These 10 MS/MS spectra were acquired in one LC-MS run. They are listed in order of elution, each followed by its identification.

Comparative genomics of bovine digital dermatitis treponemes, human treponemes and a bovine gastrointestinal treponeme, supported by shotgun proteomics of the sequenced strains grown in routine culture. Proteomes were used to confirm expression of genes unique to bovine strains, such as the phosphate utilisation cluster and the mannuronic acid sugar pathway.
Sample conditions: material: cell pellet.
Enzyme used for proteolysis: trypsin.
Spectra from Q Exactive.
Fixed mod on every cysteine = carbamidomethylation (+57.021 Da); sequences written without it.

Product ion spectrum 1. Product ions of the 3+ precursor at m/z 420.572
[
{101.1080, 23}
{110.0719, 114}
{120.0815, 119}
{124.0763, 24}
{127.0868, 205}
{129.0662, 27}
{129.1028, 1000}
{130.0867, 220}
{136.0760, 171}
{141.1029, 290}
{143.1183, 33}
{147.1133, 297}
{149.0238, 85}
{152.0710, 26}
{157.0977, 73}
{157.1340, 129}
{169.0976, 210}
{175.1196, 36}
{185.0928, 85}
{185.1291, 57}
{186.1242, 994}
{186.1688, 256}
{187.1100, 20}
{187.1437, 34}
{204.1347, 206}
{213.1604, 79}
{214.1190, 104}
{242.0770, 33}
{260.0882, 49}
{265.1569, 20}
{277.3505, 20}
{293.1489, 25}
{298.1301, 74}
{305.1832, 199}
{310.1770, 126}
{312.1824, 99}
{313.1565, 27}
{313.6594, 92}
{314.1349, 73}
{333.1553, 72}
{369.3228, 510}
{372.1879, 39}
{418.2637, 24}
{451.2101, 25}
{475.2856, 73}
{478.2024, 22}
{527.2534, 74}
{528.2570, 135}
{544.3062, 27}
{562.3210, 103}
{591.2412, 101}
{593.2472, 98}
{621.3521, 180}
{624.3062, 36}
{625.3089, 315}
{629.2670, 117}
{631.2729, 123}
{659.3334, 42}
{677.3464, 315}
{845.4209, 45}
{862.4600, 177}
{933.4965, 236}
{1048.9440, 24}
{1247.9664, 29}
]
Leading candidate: NVLAGKDSGLTGK - 0.99
Modified residues: none
Calculated monoisotopic mass: 1258.6881 Da
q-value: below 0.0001
Fragment annotation:
* 129.1028 = y1-H2O
* 186.1242 = a2
* 677.3464 = y7
* 147.1133 = y1
* 933.4965 = y10
* 130.0867 = y1-NH3
* 204.1347 = y2
* 305.1832 = y3
* 862.4600 = y9
* 310.1770 = b3-NH3
* 214.1190 = b2
* 562.3210 = y6
* 475.2856 = y5
* 260.0882 = internal DSG
* 845.4209 = y9-NH3
* 659.3334 = y7-H2O
* 372.1879 = internal AGKD
* 242.0770 = internal DSG-H2O
* 544.3062 = y6-H2O
* 418.2637 = y4
* 101.1080 = immonium K
* 187.1100 = y2-NH3

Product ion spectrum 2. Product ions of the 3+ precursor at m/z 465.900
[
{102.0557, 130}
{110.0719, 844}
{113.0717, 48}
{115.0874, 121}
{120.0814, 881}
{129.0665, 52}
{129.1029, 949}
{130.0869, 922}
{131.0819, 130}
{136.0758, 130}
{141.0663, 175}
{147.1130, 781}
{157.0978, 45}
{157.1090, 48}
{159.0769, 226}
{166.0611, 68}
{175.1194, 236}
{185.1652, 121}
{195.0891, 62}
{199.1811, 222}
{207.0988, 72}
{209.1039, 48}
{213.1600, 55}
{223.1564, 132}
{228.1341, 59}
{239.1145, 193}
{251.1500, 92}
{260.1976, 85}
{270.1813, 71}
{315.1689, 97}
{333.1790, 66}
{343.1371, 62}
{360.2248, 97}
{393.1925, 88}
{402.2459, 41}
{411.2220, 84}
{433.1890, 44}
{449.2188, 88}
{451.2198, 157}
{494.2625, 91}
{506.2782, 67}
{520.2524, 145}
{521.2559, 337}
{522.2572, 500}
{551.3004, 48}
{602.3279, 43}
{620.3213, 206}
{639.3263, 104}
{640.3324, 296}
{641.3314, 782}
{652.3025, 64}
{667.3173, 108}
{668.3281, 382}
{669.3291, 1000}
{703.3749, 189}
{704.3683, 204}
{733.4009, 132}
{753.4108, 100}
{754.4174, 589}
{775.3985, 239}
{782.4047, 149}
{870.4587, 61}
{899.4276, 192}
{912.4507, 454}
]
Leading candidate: ADTHTHLNLSMR - 0.90
Modified residues: none
Calculated monoisotopic mass: 1394.6725 Da
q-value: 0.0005
Fragment annotation:
* 110.0719 = immonium H
* 175.1194 = y1
* 159.0769 = a2
* 620.3213 = y5
* 733.4009 = y6
* 393.1925 = y3
* 506.2782 = y4
* 870.4587 = y7
* 157.1090 = y1-H2O

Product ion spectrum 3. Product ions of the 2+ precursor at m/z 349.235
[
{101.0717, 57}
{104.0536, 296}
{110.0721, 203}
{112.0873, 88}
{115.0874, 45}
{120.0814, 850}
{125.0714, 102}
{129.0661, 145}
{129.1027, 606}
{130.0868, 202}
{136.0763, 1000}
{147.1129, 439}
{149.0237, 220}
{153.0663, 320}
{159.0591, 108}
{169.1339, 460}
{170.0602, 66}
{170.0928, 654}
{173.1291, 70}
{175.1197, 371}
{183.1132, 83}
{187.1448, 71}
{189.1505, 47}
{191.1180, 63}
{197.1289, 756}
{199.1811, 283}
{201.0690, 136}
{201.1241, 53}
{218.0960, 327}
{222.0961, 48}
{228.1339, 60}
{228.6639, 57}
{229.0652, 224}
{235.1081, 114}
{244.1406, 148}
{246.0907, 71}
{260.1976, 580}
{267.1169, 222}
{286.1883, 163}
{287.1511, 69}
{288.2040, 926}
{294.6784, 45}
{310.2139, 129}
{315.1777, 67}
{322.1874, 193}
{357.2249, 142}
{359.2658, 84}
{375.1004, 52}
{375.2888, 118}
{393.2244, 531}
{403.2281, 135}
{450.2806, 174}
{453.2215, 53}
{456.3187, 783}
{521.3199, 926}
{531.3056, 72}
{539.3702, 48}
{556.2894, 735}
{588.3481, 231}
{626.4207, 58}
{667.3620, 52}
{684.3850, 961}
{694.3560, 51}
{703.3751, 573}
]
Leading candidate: AGIPVIK - 0.90
Modified residues: none
Calculated monoisotopic mass: 696.4534 Da
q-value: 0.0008
Fragment annotation:
* 456.3187 = y4
* 129.1027 = y1-H2O
* 260.1976 = y2
* 147.1129 = y1
* 130.0868 = y1-NH3
* 129.0661 = b2
* 359.2658 = y3
* 626.4207 = y6
* 101.0717 = a2
* 228.6639 = y4++

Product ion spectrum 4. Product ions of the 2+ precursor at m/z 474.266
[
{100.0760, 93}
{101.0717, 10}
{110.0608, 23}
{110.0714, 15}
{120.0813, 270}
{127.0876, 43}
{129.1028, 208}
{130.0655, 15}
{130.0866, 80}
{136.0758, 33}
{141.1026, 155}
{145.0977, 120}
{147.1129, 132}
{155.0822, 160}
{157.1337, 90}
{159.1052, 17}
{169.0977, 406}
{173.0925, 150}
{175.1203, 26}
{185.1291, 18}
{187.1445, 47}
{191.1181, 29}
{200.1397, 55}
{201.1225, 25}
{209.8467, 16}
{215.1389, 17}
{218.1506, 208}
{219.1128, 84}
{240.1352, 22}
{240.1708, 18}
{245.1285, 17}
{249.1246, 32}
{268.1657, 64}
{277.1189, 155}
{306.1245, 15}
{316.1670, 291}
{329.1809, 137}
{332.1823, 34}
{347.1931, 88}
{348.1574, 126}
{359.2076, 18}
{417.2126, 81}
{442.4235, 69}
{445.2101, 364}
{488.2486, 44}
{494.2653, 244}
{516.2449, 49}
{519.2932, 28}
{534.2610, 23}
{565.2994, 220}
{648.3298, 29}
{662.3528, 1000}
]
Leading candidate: ATIPAFEAK - 0.99
Modified residues: none
Calculated monoisotopic mass: 946.5124 Da
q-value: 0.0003
Fragment annotation:
* 662.3528 = y6
* 169.0977 = internal PA
* 445.2101 = internal PAFE
* 316.1670 = internal PAF
* 120.0813 = immonium F
* 494.2653 = y4
* 565.2994 = y5
* 218.1506 = y2
* 129.1028 = y1-H2O
* 155.0822 = b2-H2O
* 277.1189 = internal FE
* 141.1026 = internal PA-CO
* 173.0925 = b2
* 329.1809 = y3-H2O
* 147.1129 = y1
* 348.1574 = internal AFE
* 145.0977 = a2
* 347.1931 = y3
* 219.1128 = internal AF
* 130.0866 = y1-NH3
* 268.1657 = b3-H2O
* 200.1397 = y2-H2O
* 516.2449 = internal PAFEA
* 187.1445 = internal TI-CO
* 249.1246 = internal FE-CO
* 191.1181 = internal AF-CO
* 201.1225 = y2-NH3
* 215.1389 = internal TI

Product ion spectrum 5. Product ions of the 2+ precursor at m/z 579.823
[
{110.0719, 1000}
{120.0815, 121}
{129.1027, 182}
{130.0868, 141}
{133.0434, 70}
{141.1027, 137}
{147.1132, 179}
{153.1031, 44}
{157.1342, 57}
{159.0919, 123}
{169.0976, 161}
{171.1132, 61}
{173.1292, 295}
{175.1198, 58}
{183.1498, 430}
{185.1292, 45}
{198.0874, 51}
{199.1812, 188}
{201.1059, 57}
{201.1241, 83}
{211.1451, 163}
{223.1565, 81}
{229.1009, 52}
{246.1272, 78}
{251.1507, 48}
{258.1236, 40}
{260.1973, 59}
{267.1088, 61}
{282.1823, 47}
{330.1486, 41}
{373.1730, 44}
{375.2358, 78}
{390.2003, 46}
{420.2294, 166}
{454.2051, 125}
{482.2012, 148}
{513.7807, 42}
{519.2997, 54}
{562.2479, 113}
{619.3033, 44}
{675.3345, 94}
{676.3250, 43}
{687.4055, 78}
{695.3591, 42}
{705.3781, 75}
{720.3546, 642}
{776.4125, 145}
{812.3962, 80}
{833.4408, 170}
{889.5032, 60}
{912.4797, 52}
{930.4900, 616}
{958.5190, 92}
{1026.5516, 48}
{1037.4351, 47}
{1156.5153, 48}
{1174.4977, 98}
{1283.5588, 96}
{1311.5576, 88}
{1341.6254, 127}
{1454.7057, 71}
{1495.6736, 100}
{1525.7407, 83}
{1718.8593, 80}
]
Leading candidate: SLDGVVEAIQK - 0.90
Modified residues: none
Calculated monoisotopic mass: 1157.6292 Da
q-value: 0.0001
Fragment annotation:
* 173.1292 = a2
* 129.1027 = y1-H2O
* 147.1132 = y1
* 130.0868 = y1-NH3
* 958.5190 = y9
* 201.1241 = b2
* 687.4055 = y6
* 373.1730 = b4
Likely interfering peptide: LIPITEDSLR (2+), giving y1 175.1198, y3 375.2358, y5 619.3033, y6 720.3546, y7 833.4408, y8 930.4900

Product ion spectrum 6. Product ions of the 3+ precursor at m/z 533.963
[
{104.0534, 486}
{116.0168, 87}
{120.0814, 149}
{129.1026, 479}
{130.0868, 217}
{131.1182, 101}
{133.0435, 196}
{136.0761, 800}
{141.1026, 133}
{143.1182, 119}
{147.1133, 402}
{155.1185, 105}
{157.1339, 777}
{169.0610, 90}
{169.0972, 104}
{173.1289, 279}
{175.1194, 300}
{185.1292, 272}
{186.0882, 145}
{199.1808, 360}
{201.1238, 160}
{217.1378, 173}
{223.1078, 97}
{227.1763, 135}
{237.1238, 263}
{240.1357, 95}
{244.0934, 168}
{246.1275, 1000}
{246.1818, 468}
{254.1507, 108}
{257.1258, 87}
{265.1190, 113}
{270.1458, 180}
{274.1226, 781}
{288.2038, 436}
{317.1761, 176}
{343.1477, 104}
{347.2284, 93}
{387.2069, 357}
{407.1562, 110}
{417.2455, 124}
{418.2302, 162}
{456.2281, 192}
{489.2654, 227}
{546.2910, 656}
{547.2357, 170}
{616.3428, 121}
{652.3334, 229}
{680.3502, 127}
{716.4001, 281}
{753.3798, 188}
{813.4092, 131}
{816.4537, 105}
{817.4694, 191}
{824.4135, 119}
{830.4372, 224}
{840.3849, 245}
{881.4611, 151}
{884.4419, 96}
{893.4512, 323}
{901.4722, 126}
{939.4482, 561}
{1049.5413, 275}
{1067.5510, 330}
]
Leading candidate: ILGQSSLANGIEEIR - 0.99
Modified residues: none
Calculated monoisotopic mass: 1598.8628 Da
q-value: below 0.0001
Fragment annotation:
* 546.2910 = y4
* 288.2038 = y2
* 199.1808 = a2
* 175.1194 = y1
* 716.4001 = y6
* 830.4372 = y7
* 227.1763 = b2
* 813.4092 = y7-NH3
* 901.4722 = y8
* 417.2455 = y3
* 884.4419 = y8-NH3
Likely interfering peptide: CILCMPATYAGDVK (3+), giving y1 147.1133, y2 246.1818, b2 274.1226, b3 387.2069, y4 418.2302, y5 489.2654, b4 547.2357, y6 652.3334, y7 753.3798, y8 824.4135

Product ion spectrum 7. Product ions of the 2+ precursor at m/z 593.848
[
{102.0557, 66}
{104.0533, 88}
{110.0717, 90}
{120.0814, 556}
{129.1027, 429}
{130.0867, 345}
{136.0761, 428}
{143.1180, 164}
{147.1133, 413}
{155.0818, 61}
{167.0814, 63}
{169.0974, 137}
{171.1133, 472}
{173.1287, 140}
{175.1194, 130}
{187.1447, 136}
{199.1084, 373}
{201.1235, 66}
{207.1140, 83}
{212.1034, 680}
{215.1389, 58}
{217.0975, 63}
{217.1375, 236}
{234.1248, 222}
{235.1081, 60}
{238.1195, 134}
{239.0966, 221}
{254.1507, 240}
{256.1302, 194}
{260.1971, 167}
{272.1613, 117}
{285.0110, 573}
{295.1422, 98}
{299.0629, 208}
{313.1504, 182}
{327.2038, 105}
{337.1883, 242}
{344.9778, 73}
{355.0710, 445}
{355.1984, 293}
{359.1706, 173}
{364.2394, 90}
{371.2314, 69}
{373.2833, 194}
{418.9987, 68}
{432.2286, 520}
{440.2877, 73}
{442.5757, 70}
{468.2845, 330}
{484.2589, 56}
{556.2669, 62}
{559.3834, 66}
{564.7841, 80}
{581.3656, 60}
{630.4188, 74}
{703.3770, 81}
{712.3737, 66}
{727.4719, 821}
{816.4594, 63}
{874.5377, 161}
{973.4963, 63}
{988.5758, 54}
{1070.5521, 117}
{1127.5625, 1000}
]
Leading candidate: TPNFPASVLLK - 0.99
Modified residues: none
Calculated monoisotopic mass: 1185.6758 Da
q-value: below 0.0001
Fragment annotation:
* 727.4719 = y7
* 120.0814 = immonium F
* 171.1133 = a2
* 129.1027 = y1-H2O
* 147.1133 = y1
* 199.1084 = b2
* 130.0867 = y1-NH3
* 468.2845 = internal PASVL
* 355.1984 = internal PASV
* 373.2833 = y3
* 256.1302 = internal PAS
* 313.1504 = b3
* 359.1706 = internal PNF
* 260.1971 = y2
* 874.5377 = y8
* 238.1195 = internal PAS-H2O
* 295.1422 = b3-H2O
* 364.2394 = y7++
* 630.4188 = y6
* 371.2314 = internal ASVL
* 559.3834 = y5
* 581.3656 = internal PASVLL
* 988.5758 = y9

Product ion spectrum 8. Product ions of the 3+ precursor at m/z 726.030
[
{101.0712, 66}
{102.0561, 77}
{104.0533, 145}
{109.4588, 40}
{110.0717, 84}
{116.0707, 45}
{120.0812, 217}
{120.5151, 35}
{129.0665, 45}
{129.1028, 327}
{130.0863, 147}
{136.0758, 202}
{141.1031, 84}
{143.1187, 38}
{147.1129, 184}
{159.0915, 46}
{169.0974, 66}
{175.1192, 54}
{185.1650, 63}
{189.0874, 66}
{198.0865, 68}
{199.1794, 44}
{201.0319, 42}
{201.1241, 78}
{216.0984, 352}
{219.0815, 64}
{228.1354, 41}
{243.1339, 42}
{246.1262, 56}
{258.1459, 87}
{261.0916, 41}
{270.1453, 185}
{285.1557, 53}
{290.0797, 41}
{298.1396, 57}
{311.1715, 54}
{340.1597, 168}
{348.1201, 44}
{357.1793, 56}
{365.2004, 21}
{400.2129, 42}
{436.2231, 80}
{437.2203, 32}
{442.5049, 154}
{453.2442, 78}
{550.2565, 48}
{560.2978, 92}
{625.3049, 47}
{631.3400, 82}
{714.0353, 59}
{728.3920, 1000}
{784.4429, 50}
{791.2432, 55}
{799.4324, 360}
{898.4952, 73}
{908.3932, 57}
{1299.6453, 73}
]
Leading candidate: STVECLQSMELVAPAGNLEK - 0.90
Modified residues: only the fixed ones
Calculated monoisotopic mass: 2175.0552 Da
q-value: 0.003
Fragment annotation:
* 728.3920 = y7
* 799.4324 = y8
* 216.0984 = internal QS
* 129.1028 = y1-H2O
* 270.1453 = b3-H2O
* 147.1129 = y1
* 340.1597 = internal PAGN
* 130.0863 = y1-NH3
* 104.0533 = immonium M
* 560.2978 = y5
* 258.1459 = y2-H2O
* 141.1031 = internal AP-CO
* 631.3400 = y6
* 201.1241 = internal TV
* 453.2442 = internal PAGNL
* 102.0561 = immonium E
* 898.4952 = y9
* 198.0865 = internal QS-H2O
* 189.0874 = b2
* 101.0712 = immonium Q
* 169.0974 = internal AP
* 219.0815 = internal SM
* 285.1557 = internal GNL
* 129.0665 = internal AG
* 348.1201 = internal SME
* 243.1339 = internal EL
* 400.2129 = y8++
* 228.1354 = internal NL
* 290.0797 = internal EC
* 261.0916 = internal ME

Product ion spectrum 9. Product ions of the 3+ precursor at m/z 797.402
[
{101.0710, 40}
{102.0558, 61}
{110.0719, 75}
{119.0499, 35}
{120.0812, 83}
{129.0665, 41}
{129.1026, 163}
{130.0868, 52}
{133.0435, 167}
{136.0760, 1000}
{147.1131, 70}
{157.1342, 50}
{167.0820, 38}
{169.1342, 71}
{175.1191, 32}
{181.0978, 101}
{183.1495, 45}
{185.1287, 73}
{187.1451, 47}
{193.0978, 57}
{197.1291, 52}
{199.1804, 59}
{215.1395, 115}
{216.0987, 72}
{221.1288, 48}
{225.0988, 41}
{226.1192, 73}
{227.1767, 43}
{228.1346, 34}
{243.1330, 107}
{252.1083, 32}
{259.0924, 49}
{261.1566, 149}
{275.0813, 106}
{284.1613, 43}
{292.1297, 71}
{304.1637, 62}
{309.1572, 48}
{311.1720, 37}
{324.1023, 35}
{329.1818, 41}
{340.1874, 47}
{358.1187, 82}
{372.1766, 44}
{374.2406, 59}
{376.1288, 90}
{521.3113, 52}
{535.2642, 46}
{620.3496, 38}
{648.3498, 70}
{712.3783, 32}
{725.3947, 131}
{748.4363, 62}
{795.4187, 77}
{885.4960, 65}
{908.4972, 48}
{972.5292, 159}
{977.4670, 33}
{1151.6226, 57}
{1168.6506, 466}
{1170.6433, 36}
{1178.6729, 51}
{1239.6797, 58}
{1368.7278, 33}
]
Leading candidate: AGYCNTLLEEAPVSHNLFLNK - 0.99
Modified residues: only the fixed ones
Calculated monoisotopic mass: 2389.1736 Da
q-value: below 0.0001
Fragment annotation:
* 136.0760 = immonium Y
* 1168.6506 = y10
* 133.0435 = immonium C(cam)
* 129.1026 = y1-H2O
* 972.5292 = y8
* 261.1566 = y2
* 215.1395 = internal TL
* 243.1330 = internal LE
* 275.0813 = internal CN
* 376.1288 = internal CNT
* 120.0812 = immonium F
* 358.1187 = internal CNT-H2O
* 110.0719 = immonium H
* 216.0987 = internal NT
* 292.1297 = b3
* 169.1342 = internal PV-CO
* 648.3498 = internal PVSHNL
* 147.1131 = y1
* 885.4960 = y7
* 748.4363 = y6
* 102.0558 = immonium E
* 199.1804 = internal LL-CO
* 374.2406 = y3
* 1239.6797 = y11
* 1151.6226 = y10-NH3
* 197.1291 = internal PV
* 130.0868 = y1-NH3
* 521.3113 = y4
* 259.0924 = internal EE
* 187.1451 = internal TL-CO
* 535.2642 = internal PVSHN
* 372.1766 = internal LEE
* 284.1613 = internal PVS
* 227.1767 = internal LL
* 129.0665 = b2
* 329.1818 = internal NTL
* 225.0988 = internal SH
* 101.0710 = a2
* 620.3496 = y11++
* 311.1720 = internal NTL-H2O
* 324.1023 = internal YC
* 228.1346 = internal NL
* 1368.7278 = y12
* 252.1083 = internal HN

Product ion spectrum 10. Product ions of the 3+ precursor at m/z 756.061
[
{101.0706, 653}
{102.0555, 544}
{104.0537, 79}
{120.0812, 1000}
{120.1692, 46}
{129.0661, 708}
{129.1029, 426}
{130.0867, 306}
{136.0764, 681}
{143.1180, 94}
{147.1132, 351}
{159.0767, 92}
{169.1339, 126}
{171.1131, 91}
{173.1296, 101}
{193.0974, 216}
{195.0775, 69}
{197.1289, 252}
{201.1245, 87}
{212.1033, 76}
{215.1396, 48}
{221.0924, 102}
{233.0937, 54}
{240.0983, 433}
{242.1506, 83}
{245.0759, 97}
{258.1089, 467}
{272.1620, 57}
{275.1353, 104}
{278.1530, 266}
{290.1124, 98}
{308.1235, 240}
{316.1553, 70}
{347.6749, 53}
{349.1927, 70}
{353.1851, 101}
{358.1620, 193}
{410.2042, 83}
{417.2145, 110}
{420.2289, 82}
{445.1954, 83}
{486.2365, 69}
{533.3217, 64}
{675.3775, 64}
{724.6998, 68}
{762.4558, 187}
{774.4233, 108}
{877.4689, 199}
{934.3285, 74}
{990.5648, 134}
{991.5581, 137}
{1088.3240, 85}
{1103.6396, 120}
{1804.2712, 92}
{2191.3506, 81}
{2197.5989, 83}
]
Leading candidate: GAEQLGYSLDELLDKTLAAMK - 0.99
Modified residues: none
Calculated monoisotopic mass: 2265.1562 Da
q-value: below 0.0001
Fragment annotation:
* 129.0661 = b2
* 136.0764 = immonium Y
* 101.0706 = a2
* 102.0555 = immonium E
* 258.1089 = b3
* 240.0983 = b3-H2O
* 129.1029 = y1-H2O
* 147.1132 = y1
* 130.0867 = y1-NH3
* 278.1530 = y2
* 197.1289 = internal TL-H2O
* 308.1235 = internal GYS
* 193.0974 = internal GY-CO
* 358.1620 = internal LDE
* 762.4558 = y7
* 990.5648 = y9
* 1103.6396 = y10
* 774.4233 = y14++
* 221.0924 = internal GY
* 173.1296 = internal SL-CO
* 290.1124 = internal GYS-H2O
* 245.0759 = internal DE
* 143.1180 = internal LG-CO
* 171.1131 = internal LG
* 201.1245 = internal SL
* 242.1506 = internal QL
* 445.1954 = internal SLDE
* 420.2289 = y4
* 104.0537 = immonium M
* 349.1927 = y3
* 215.1396 = internal TL